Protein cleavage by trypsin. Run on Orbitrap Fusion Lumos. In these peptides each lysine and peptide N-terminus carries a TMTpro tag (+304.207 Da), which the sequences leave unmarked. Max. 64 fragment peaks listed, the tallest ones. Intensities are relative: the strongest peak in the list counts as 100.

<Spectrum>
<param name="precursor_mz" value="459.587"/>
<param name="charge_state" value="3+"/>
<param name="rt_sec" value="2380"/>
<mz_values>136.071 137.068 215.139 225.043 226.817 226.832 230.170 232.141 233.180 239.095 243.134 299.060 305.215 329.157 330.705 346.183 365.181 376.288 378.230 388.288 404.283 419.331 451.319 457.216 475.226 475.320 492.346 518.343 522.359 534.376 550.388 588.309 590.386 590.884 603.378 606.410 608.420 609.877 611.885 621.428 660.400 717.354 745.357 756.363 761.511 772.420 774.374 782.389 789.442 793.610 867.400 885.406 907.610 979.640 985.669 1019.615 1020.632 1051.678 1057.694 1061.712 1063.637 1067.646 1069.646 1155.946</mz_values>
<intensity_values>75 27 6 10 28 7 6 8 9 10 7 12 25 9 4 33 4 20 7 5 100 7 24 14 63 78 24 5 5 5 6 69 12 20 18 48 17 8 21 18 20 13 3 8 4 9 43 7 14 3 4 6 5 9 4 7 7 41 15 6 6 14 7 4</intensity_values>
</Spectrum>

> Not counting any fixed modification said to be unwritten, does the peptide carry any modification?
None.

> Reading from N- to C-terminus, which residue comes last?
Arginine, R.

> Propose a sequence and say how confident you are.
#1 VAQGELENGR, probability 99%

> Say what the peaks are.
ion	m/z
y2	232.141
y3	346.183
y4	475.226
y5	588.309
y6	717.354
y7	774.374
b1	404.283
b2	475.320
b3	603.378
b4	660.400
b5	789.442
y3-NH3	329.157
y4-H2O	457.216
y7-H2O	756.363
y8-NH3	885.406
b5-NH3	772.420
a1	376.288
int. EL-CO	215.139
int. EL	243.134
intact tag	305.215

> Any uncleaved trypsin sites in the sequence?
Missed cleavages: none.

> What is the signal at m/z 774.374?
m/z 774.374 is y7: the last 7 residues (GELENGR), charge 1+.

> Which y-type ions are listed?
y2, y3, y4, y5, y6 and y7.

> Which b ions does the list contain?
b1, b2, b3, b4 and b5.